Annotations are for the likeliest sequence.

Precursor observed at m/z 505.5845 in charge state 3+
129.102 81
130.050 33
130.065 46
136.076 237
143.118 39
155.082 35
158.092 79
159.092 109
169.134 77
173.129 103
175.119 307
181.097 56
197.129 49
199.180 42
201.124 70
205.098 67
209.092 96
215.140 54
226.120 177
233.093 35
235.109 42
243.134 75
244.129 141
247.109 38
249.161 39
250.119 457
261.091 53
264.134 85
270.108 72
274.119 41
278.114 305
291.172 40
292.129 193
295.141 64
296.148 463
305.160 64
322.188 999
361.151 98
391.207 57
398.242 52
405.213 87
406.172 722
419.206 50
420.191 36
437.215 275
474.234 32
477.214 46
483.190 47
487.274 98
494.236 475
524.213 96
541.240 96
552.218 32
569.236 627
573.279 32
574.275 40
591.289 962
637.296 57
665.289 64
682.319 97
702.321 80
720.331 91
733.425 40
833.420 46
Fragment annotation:
* 175.119 = y1 +R
* 322.188 = y2 +F
* 437.215 = y3 +D
* 494.236 = y4 +G
* 591.289 = y5 +P
* 296.148 = y5(2+)
* 720.331 = y6 +E
* 833.420 = y7 +L
* 278.114 = b2 +(+57.02)-GY
* 406.172 = b3 +Q
* 569.236 = b4 +Y
* 682.319 = b5 +L
* 158.092 = y1-NH3
* 305.160 = y2-NH3
* 419.206 = y3-H2O
* 420.191 = y3-NH3
* 477.214 = y4-NH3
* 573.279 = y5-H2O
* 702.321 = y6-H2O
* 665.289 = b5-NH3
* 250.119 = a2
* 541.240 = a4
* 155.082 = internal PG
* 215.140 = internal LE-CO
* 243.134 = internal LE
* 264.134 = internal YQ-CO
* 270.108 = internal PGD
* 292.129 = internal YQ
* 405.213 = internal QYL
* 136.076 = immonium Y
Top candidate: (+57.02)-GYQYLLEPGDFR
Certainty: 0.75
Other candidates: none in contention
Precursor neutral mass: 1513.732 Da

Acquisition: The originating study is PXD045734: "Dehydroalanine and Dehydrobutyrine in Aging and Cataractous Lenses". Organism(s): Homo sapiens. Sample details: material: lens fiber cells; extract: urea-insoluble fraction; lens region: inner nucleus. Proteins were cut into peptides with trypsin. Mass spectrometer Q Exactive, fragmentation HCD.